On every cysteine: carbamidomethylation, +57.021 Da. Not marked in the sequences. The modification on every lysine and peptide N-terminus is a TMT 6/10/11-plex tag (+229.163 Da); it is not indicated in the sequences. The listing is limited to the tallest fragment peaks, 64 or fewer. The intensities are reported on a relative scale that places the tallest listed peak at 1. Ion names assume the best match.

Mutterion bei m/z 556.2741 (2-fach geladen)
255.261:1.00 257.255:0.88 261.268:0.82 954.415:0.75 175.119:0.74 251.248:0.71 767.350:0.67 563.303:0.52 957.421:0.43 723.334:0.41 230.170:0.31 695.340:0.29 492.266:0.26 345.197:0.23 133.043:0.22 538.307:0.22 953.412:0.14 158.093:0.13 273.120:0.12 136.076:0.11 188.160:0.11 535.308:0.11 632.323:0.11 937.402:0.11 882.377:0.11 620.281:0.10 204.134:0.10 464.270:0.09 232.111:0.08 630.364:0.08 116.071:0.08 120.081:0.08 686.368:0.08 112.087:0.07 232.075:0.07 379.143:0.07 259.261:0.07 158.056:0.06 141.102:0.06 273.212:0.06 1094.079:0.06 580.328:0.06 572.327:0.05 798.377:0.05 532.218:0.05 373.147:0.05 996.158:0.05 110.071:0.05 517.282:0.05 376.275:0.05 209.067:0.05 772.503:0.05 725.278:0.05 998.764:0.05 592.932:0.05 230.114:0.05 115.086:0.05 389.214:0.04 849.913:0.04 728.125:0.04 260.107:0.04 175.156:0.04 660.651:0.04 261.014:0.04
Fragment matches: 112.087: imm. R-17, 120.081: imm. F, 133.043: imm. C(cam), 158.093: y1-17, 175.119: y1, 230.170: tag ion, 273.120: y2-17, 345.197: b1, 379.143: int FAC, 389.214: y3, 464.270: a2, 492.266: b2, 532.218: y4-17, 535.308: a3, 563.303: b3, 620.281: y5, 695.340: a4, 723.334: b4, 767.350: y6
Assignment: DFACVDR
ID confidence: fairly confident
Modifications: only the fixed ones | Molecular formula: C44[13C]4H75N12[15N]O15S | Error: +0.5 ppm | Matched intensity: 38% | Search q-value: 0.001 | Measured neutral mass: 1110.534 Da | Order not fixed by the main ion series: V5-D6

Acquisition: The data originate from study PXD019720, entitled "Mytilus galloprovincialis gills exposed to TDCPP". Sampled organism(s): Mytilus galloprovincialis. Sample details: run type: fraction series; material: gills; mixed conditions: control, solvent control (acetone) and TDCPP 10 µg/L at 7 and 28 days; extract: high pH reversed-phase peptide fraction; fraction: fraction 2. Protease used: trypsin. Spectra were acquired on LTQ Orbitrap Elite.